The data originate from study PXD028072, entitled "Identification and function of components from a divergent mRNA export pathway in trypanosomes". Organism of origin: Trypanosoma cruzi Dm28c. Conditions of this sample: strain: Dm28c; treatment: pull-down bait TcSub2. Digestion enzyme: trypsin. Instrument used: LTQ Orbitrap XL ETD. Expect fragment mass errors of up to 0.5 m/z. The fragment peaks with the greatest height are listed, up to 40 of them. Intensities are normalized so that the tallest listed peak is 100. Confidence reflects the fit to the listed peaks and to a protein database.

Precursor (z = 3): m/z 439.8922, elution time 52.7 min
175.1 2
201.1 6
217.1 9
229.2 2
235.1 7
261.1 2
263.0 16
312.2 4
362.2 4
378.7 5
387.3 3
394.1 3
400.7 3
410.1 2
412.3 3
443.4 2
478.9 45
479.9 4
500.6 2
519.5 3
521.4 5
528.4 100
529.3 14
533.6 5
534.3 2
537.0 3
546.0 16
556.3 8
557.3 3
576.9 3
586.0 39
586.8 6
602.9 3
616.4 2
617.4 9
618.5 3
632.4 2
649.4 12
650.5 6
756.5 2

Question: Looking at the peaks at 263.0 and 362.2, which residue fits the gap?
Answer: Subtraction gives 99.2, which matches the residue mass of valine (V) (99.1).

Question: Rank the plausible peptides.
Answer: FDVAESLMLHR
Match probability: 0.99
Other candidates: n/a

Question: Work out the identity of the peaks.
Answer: y(1) at 175.1, b(4)(2+) at 217.1, a(2) at 235.1, b(2) at 263.0, y(2) at 312.2, b(3) at 362.2, y(6)(2+) at 378.7, y(7)(2+) at 443.4, y(8)(2+) at 478.9, y(9)(2+) at 528.4, y(4) at 556.3, y(4) iso1 at 557.3, y(10)(2+) at 586.0, b(6) at 649.4, b(6) iso1 at 650.5, y(6) at 756.5

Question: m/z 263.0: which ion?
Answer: The peak at m/z 263.0 belongs to b(2), i.e. the first 2 residues (FD), charge 1+.

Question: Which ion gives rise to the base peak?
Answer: Identity of m/z 528.4: y(9)(2+) - the last 9 residues (VAESLMLHR), charge 2+.

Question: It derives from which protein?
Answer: Mitochondrial RNA-binding protein 2 (TCDM_14392, V5AY48), residues 198 to 208.